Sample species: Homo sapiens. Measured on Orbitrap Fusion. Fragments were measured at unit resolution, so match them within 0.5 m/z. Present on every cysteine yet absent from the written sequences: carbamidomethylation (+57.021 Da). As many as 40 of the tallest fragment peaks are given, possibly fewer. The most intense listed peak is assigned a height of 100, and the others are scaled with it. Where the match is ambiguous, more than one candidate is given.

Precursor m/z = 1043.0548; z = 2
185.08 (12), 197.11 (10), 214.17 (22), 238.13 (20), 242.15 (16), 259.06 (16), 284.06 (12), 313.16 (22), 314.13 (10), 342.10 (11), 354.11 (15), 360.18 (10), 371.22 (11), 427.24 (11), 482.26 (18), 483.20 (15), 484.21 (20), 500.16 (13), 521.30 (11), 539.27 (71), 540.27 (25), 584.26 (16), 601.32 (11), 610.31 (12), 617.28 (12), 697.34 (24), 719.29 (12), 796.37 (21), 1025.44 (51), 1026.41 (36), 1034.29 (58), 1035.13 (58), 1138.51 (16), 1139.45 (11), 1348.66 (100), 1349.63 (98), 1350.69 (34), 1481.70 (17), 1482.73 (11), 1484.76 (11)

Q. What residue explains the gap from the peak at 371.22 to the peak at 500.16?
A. Gap: 128.94 | Match: glutamate (E) | Residue mass: 129.04

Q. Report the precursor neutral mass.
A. Mass (neutral) 2084.095 Da, computed as (m/z − 1.00728) × 2.

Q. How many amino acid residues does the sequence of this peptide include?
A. 20 amino acid residues.

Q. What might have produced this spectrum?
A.
1. QIEETK[Label:13C(6)15N(2)]PLLGGDVSAPEGTK[Label:13C(6)15N(2)] | 99%

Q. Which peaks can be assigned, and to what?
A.
313.16: y3+
539.27: y5+
610.31: y6+
697.34: y7+
796.37: y8+
1025.44: y11+
1138.51: y12+
1348.66: y14+
1484.76: y15+
242.15: b2+
371.22: b3+
500.16: b4+
601.32: b5+
238.13: y2-H2O+
521.30: y5-H2O+
617.28: y13-H2O++
354.11: b3-NH3+
482.26: b4-H2O+
584.26: b5-NH3+
719.29: b6-H2O+
214.17: a2+
1034.29: prec-H2O++
540.27: y5+ M+1
1026.41: y11+ M+1
1139.45: y12+ M+1
1349.63: y14+ M+1